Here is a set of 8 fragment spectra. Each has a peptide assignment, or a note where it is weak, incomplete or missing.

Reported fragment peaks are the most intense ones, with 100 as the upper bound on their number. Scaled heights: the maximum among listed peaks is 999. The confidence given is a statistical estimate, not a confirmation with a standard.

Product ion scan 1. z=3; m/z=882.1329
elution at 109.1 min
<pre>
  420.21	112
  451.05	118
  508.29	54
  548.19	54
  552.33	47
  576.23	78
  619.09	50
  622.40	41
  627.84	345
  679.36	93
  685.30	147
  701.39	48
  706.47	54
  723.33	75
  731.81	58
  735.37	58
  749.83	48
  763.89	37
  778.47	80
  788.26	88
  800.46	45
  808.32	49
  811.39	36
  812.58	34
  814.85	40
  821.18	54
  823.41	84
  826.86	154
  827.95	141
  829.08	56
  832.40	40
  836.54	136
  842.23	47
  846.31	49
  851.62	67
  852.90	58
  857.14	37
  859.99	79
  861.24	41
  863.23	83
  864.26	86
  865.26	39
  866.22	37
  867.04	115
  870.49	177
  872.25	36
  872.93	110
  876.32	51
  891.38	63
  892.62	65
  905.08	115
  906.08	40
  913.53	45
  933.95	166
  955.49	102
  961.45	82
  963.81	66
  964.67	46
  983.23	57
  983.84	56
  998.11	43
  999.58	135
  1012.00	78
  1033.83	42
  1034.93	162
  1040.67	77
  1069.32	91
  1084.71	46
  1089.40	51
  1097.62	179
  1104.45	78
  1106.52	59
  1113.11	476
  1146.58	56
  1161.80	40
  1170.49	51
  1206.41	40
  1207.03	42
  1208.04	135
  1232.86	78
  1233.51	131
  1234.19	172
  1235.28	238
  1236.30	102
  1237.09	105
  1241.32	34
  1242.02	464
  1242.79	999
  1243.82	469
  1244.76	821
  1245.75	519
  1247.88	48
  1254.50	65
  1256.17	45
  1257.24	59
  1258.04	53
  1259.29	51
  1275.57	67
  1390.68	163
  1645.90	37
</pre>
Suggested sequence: unknown

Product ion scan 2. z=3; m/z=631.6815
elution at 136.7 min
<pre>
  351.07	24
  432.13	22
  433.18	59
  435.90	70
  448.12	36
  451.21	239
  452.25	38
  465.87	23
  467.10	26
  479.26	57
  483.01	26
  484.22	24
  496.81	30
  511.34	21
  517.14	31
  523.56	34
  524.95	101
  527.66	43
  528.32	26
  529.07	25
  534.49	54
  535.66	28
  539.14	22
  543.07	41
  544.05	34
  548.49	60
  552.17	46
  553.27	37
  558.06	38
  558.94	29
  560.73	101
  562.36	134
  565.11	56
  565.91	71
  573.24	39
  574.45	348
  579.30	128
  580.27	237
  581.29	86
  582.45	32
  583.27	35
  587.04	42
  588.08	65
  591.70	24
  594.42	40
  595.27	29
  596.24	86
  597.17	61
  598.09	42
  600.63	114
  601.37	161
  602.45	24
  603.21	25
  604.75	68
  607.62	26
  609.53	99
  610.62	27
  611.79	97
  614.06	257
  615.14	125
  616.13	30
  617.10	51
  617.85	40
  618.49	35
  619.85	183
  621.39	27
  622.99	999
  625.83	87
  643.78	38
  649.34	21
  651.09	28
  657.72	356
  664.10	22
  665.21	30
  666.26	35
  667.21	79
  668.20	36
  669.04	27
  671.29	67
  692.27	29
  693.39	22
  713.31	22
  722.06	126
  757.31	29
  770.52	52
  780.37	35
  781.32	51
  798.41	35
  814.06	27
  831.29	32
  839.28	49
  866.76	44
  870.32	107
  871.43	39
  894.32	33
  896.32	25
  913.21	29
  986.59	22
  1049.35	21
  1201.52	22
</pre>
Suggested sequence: (+304.21)-SFM(+15.99)ALSQ(+0.98)DIQK(+304.21)
Estimated confidence: 55%
Runners-up: (+304.21)-SFM(+15.99)ALSQDIQ(+0.98)K(+304.21), probability 10%
These differ only in where the modification sits.
Annotated peaks (best match):
ion	m/z
b9^2+	657.72
y1	451.21
b8^2+	601.37
y2-NH3	562.36
y2	579.30
b10^2+	722.06
b5	870.32
prec-H2O^3+	625.83
b5 isotope	871.43
y1 isotope	452.25
b4	757.31
b8	1201.52
b2	539.14

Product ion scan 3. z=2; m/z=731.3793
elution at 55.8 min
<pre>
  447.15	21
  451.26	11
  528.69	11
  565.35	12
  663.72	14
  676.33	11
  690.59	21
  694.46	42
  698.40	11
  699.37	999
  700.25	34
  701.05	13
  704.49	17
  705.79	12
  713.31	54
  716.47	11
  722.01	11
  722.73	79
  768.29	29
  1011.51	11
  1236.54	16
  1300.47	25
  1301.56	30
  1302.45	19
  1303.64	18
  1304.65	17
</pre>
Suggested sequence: (+304.21)-M(+15.99)NSDENK(+304.21)
Estimated confidence: 65%
Annotated peaks:
ion	m/z
y3	694.46
b4	768.29
y2	565.35

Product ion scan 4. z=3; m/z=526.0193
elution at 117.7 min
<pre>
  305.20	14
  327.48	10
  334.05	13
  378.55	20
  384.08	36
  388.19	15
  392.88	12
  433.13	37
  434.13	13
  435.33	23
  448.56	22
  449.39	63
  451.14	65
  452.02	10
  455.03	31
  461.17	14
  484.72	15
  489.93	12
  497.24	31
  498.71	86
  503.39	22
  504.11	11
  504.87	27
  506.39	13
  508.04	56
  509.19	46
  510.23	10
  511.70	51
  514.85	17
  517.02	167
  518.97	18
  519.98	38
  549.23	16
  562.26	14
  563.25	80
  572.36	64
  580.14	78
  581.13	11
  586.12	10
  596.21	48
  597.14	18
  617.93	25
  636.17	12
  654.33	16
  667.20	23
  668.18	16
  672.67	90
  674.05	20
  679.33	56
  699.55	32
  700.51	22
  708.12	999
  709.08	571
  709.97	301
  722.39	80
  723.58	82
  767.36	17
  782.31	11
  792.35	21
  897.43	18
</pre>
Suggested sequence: (+304.21)-RPLLIVEK(+304.21)
Estimated confidence: 80%
Annotated peaks:
ion	m/z
b6^2+	498.71
b7^2+ or y2-NH3	563.25
y2	580.14
y1	451.14
b5^2+	449.39
y3	679.33
y4	792.35
y2 isotope	581.13
y1 isotope	452.02

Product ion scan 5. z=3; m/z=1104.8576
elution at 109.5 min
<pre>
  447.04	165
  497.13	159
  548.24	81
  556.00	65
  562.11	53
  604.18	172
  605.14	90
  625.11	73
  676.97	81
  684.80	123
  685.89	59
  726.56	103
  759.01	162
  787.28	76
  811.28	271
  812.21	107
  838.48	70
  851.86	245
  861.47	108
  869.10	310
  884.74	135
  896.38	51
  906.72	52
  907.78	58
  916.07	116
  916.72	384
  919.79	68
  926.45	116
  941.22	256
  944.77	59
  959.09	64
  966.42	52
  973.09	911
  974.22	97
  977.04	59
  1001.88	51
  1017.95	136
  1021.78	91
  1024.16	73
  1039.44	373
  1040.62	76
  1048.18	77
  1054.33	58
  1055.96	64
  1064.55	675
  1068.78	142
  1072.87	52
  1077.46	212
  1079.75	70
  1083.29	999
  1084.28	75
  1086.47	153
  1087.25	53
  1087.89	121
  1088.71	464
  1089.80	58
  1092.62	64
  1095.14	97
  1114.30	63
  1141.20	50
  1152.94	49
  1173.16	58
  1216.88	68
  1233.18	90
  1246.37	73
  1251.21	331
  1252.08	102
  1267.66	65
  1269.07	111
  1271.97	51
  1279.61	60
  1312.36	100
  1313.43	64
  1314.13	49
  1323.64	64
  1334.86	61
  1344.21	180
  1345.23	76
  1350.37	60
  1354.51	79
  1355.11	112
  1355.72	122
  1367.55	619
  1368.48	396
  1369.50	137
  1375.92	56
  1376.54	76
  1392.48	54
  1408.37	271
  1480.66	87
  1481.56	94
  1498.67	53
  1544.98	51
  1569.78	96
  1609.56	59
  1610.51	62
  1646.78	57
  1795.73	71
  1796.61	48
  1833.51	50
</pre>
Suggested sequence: (+304.21)-AVQ(+0.98)PHQQQM(+15.99)FGEELPESQDGEQPGPAR isolated at M+1
Estimated confidence: 85%
Annotated peaks:
ion	m/z
b14^2+	973.09
y13	1367.55
y13 isotope	1368.48
b13^2+	916.72
b19^2+	1251.21
y8	811.28
b22^2+	1408.37
b12^2+	851.86
b21^2+	1344.21
b3	604.18
b10^2+	759.01
y5	497.13
b16^2+	1086.47
y13^2+	684.80
y9	926.45
y8 isotope	812.21
y14 isotope	1481.56
b15^2+	1021.78
b3 isotope	605.14
y14	1480.66
y24^2+	1354.51
b11^2+	787.28
y6	625.11
y17	1795.73
b5	838.48
y15 isotope	1610.51
b20^2+	1279.61
y15	1609.56
y10	1054.33
b10-H2O	1498.67
b6	966.42
y17 isotope	1796.61

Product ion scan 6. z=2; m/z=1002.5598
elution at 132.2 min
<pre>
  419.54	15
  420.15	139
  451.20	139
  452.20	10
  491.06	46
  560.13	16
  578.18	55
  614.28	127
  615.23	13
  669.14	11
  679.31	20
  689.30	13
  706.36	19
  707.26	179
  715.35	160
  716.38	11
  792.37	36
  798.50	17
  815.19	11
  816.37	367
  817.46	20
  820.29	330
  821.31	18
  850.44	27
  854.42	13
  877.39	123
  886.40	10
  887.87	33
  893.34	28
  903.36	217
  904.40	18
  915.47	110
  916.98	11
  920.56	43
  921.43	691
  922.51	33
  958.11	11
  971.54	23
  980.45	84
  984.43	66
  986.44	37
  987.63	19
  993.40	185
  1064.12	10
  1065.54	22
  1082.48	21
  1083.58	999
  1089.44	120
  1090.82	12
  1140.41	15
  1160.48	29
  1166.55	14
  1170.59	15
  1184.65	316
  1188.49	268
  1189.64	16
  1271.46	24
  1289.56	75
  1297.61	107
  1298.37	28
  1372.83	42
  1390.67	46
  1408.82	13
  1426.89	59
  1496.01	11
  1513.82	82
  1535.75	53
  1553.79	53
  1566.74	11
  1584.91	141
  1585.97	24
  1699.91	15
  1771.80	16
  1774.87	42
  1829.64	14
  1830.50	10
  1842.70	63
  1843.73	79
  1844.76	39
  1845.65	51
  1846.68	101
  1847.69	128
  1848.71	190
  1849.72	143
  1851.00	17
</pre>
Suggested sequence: (+304.21)-DASELTPAVTTYK(+304.21)
Estimated confidence: 99%
Annotated peaks:
ion	m/z
y7	1083.58
b6	921.43
y4	816.37
b5	820.29
y8	1184.65
b9	1188.49
b6-H2O	903.36
prec-H2O^2+	993.40
b4	707.26
y3	715.35
y12	1584.91
y1	451.20
b1	420.15
y2	614.28
b8	1089.44
y5	915.47
y9	1297.61
y11	1513.82
b10	1289.56
b3	578.18
b12-H2O	1535.75
b12	1553.79
b2	491.06
b11	1390.67
y6	986.44
a5	792.37
b6 isotope	922.51
a9	1160.48
a6	893.34
b10-H2O	1271.46
y12 isotope	1585.97
y7-H2O	1065.54
y4 isotope	817.46
y6 isotope	987.63
b5 isotope	821.31
b6-H2O isotope	904.40
b9 isotope	1189.64
b9-H2O	1170.59
y2 isotope	615.23
y3 isotope	716.38
y1 isotope	452.20

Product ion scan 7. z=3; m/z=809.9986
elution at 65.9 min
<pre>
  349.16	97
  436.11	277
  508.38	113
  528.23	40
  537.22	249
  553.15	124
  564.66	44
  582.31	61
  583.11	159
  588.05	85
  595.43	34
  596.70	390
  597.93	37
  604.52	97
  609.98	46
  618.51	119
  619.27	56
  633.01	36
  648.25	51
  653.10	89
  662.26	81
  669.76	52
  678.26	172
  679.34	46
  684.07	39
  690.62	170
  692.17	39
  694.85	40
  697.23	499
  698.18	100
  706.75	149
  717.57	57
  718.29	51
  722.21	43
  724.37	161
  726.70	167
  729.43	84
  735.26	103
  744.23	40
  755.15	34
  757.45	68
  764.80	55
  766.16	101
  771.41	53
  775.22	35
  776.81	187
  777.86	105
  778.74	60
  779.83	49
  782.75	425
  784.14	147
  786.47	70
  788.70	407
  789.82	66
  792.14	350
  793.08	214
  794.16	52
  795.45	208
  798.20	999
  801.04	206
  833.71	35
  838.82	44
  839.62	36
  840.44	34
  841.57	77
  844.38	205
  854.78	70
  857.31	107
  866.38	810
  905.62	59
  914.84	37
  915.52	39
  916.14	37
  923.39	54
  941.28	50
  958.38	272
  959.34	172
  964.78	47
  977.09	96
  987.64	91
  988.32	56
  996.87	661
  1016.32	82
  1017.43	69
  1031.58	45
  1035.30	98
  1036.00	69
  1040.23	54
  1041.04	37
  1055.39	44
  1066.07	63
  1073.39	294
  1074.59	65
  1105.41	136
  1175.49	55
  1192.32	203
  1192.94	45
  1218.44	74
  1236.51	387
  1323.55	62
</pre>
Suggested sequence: (+304.21)-GGYM(+15.99)DDGGYSM(+31.99)NFNMSSSR
Estimated confidence: 85%
Annotated peaks:
ion	m/z
b15^2+	996.87
y10^2+	596.70
b9	1236.51
b8	1073.39
y4	436.11
b12^2+	801.04
b5	844.38
y10	1192.32
y11^2+	678.26
y12^2+	706.75
y9	1105.41
y9^2+	553.15
y13^2+	735.26
y3	349.16
b4	729.43
b7	1016.32
b10^2+	662.26
b9-H2O	1218.44
b10	1323.55
b3	582.31
b8-H2O	1055.39

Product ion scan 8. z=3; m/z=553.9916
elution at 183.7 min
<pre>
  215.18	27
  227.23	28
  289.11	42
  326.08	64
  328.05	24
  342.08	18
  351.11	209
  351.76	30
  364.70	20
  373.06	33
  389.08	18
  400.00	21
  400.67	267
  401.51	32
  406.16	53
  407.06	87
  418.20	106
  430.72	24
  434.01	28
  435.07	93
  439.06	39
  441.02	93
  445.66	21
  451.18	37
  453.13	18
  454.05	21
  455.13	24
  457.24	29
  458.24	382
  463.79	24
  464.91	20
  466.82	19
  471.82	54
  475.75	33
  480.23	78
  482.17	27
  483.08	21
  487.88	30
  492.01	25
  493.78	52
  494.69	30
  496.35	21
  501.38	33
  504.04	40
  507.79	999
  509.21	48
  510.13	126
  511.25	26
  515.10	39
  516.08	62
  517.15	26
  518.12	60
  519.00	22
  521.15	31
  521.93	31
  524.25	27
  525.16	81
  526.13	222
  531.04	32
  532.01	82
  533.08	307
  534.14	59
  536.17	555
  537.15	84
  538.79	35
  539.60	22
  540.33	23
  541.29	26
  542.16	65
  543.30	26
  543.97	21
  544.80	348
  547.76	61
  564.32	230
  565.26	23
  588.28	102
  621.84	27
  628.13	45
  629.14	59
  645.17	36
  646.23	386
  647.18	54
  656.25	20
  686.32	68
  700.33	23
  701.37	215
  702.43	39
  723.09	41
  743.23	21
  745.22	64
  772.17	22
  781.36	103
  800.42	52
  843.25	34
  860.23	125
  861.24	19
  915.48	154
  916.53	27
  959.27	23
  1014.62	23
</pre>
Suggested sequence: (+304.21)-LVAIVDVIDQ(+0.98)NR
Estimated confidence: 95%
Annotated peaks:
ion	m/z
b7^2+	507.79
y5	646.23
b6^2+	458.24
y4	533.08
b5^2+	400.67
b8^2+	564.32
b4	701.37
b4^2+	351.11
b6	915.48
y7	860.23
b1 or y3	418.20
b3	588.28
y6	745.22
y4 isotope	534.14
y5 isotope	647.18
b5	800.42
y2	289.11
y4-H2O	515.10
b4 isotope	702.43
y6^2+	373.06
b6 isotope	916.53
b7	1014.62
y7 isotope	861.24

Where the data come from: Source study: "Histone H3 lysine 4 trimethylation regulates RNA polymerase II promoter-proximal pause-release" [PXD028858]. Source organism: Mus musculus. The study asks how acute loss of H3K4me3, induced by auxin-triggered degradation of the SET1/COMPASS subunit DPY30 in mouse embryonic stem cells, affects RNA polymerase II transcription. In this dataset the RNA polymerase II interactome is compared between DMSO-treated (0 h) and auxin-treated (8 h) DPY30-mAID cells, using RNA polymerase II and IgG immunoprecipitations quantified together by TMTpro multiplexing. The sample: strain: E14 embryonic stem cells, DPY30-mAID; material: cells; extract: immunoprecipitate; mixed conditions: vehicle (DMSO) 0 h and auxin 8 h; anti-RNA polymerase II and IgG control pull-downs. Digestion enzyme: trypsin. Measured on Orbitrap Fusion Lumos (CID). Fragment masses are of low resolution, good to about 0.5 m/z.